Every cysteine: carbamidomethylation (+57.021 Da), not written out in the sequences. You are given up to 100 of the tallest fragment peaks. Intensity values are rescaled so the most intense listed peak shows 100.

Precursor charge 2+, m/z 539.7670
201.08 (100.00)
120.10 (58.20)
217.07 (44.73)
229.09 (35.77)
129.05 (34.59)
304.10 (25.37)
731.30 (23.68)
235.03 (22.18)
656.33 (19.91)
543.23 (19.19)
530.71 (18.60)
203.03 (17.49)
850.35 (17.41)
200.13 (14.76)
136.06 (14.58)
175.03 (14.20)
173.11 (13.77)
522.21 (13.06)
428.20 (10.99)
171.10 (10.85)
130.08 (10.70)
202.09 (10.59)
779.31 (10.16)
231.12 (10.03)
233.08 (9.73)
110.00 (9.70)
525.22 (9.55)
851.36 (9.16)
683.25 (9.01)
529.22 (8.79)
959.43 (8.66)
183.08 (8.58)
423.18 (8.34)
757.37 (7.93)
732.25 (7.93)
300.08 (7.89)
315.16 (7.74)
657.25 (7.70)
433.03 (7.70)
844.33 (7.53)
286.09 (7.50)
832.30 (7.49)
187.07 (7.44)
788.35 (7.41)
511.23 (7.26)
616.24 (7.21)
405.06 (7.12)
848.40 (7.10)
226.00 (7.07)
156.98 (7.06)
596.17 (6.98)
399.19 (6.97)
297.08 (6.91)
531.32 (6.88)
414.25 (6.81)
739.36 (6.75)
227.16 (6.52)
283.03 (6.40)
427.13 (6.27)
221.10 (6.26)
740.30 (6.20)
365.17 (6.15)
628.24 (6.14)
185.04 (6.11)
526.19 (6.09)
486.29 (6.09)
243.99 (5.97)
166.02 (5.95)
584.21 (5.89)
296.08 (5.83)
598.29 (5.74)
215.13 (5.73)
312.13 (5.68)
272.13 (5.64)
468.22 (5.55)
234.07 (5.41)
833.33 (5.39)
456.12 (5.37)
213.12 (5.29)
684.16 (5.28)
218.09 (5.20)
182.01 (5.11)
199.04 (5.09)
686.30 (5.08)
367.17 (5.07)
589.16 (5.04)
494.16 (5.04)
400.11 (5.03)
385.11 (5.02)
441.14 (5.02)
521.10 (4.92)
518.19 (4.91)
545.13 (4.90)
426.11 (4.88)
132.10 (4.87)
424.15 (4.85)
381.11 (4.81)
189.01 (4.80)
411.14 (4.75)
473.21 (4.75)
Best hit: DLAKDITSDT 99%
Modified residues: none
Monoisotopic mass: 1077.5190 Da
Cleavages seen: 8 of 9
Protein match: Annexin A1 (ANXA1, P04083)
Position in protein: 163-172
Species: Homo sapiens
Neutral mass: 1077.519 Da
Order not fixed by the main ion series: D1-L2
Fragment annotation:
120.10	y1
235.03	y2
423.18	y4
779.31	y7
850.35	y8
229.09	b2
300.08	b3
428.20	b4
543.23	b5
656.33	b6
757.37	b7
844.33	b8
959.43	b9
217.07	y2-H2O
304.10	y3-H2O
518.19	y5-H2O
411.14	b4-NH3
525.22	b5-H2O
739.36	b7-H2O
201.08	a2
272.13	a3
530.71	prec-H2O 2+
657.25	b6 M+1
851.36	y8 M+1

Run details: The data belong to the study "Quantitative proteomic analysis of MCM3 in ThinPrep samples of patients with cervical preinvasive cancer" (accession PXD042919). Source species: Homo sapiens. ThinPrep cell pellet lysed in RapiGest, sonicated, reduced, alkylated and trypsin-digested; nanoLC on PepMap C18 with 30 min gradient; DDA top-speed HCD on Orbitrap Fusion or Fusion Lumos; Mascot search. The sample: material: cervical cytology cells (ThinPrep liquid-based sample); method: Orbitrap Fusion Lumos, DDA. The digest was prepared with trypsin. MS2 resolution: low (0.5 m/z tolerance).